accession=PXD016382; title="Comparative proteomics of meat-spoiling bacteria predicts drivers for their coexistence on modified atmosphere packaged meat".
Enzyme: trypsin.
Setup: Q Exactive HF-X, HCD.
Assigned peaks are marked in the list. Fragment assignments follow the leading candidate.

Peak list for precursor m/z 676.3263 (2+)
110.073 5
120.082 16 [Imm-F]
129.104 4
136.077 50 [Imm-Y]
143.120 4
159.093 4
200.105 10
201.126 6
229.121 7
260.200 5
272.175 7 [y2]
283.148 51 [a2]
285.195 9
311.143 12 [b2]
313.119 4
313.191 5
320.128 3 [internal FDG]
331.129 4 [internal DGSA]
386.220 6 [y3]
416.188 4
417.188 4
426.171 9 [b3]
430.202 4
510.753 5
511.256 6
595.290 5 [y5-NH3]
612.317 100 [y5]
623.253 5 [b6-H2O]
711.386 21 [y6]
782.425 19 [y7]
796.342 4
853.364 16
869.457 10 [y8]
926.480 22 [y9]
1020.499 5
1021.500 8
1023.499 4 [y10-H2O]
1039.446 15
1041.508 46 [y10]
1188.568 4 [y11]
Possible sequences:
1. YFDGSAVPENPR (confidence 0.99)
Modifications: none | Elemental formula: C60H86N16O20 | Monoisotopic mass: 1350.6204 Da | Mass error: +13.0 ppm | Share of listed intensity explained: 74% | Bonds covered: 9 of 11 | Residues the ladder does not order: P8-E9, P11-R12